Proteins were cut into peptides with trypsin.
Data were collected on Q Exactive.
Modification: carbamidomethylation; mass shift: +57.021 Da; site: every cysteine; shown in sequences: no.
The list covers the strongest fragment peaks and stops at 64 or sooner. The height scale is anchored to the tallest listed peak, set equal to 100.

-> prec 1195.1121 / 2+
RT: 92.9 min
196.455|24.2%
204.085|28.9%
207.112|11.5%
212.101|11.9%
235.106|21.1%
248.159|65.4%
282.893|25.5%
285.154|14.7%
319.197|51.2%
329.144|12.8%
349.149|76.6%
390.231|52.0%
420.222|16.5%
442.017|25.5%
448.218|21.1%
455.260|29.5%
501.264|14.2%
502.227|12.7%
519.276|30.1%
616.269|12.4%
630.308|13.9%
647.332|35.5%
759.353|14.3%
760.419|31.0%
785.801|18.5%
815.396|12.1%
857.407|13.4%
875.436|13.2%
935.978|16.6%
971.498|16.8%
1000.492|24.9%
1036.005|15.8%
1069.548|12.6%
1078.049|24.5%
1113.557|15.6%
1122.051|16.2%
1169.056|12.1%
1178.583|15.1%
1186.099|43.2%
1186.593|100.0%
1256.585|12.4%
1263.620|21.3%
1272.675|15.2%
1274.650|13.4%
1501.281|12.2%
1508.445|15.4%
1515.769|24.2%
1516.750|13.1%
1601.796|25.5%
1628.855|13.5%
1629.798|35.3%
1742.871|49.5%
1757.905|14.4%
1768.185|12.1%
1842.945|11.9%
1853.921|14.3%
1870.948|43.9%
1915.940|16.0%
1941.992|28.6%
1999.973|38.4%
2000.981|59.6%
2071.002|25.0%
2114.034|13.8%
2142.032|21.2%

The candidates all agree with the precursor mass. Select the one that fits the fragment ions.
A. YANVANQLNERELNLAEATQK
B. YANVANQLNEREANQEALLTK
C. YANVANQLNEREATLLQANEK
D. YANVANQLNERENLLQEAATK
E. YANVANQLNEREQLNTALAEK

Answer: D, YANVANQLNERENLLQEAATK. b and y ions matched in the spectrum: 18 for A, 15 for B, 14 for C, 26 for D and 14 for E.

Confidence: 0.99
Annotation: {"207.112": "a2", "235.106": "b2", "248.159": "y2", "285.154": "ANV internal", "319.197": "y3", "329.144": "QEA internal", "349.149": "b3", "390.231": "y4", "420.222": "a4", "448.218": "b4", "501.264": "y5-H2O", "502.227": "b5-NH3", "519.276": "y5", "616.269": "b6-NH3", "630.308": "y6-NH3", "647.332": "y6", "760.419": "y7", "815.396": "b14^2", "857.407": "b8-NH3", "935.978": "b16^2", "971.498": "y17^2", "1000.492": "b17^2", "1036.005": "b18^2", "1069.548": "y19-NH3^2", "1078.049": "y19^2", "1122.051": "b20^2", "1186.099": "p-H2O^2", "1186.593": "p-NH3^2", "1256.585": "b11-NH3", "1272.675": "y11", "1515.769": "y13", "1601.796": "a14", "1628.855": "y14", "1629.798": "b14", "1742.871": "b15", "1842.945": "a16", "1853.921": "b16-NH3", "1870.948": "b16", "1941.992": "y17", "1999.973": "b17", "2000.981": "b17 isotope", "2071.002": "b18", "2142.032": "b19"}